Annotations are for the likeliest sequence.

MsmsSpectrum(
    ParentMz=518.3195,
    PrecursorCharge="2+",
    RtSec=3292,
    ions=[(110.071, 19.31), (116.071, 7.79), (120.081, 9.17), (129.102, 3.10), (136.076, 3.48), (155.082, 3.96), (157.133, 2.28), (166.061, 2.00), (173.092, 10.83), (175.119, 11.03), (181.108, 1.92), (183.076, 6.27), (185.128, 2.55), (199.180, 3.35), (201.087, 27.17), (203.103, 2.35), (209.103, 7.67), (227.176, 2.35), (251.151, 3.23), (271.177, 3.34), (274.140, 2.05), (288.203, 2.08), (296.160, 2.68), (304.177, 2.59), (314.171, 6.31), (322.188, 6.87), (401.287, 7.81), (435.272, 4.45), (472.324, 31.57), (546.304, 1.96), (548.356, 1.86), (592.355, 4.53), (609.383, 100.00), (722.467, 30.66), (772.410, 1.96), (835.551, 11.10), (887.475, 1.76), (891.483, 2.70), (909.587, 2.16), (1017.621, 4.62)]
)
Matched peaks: {"y1 +R": 175.119, "y2 +L": 288.203, "y3 +I": 401.287, "y4 +A": 472.324, "y5 +H": 609.383, "y6 +I": 722.467, "y7 +L": 835.551, "b2 +EA": 201.087, "b3 +L": 314.171, "y2-NH3": 271.177, "y5-NH3": 592.355, "b2-H2O": 183.076, "b3-H2O": 296.160, "b5-H2O": 546.304, "a2": 173.092, "internal AL-CO": 157.133, "internal HA-CO": 181.108, "internal AL": 185.128, "internal LI-CO": 199.180, "internal HA": 209.103, "internal LI": 227.176, "internal IH": 251.151, "internal IHA": 322.188, "internal ALIH": 435.272, "H immonium": 110.071}
Proposed peptide: EALIHAILR (99%)
Elemental formula: C47H82N14O12; Mass error: +0.8 ppm; Explained intensity: 86%; Organism: Homo sapiens; Order taken from the database: E1-A2

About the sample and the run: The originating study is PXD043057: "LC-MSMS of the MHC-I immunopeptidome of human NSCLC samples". Organism(s): Homo sapiens. The sample: material: lung tumor tissue; clinical group: non-small cell lung carcinoma; extract: MHC class I immunoprecipitation (W6/32), eluted peptides. There was no protease digestion in this experiment. The spectra were recorded on orbitrap.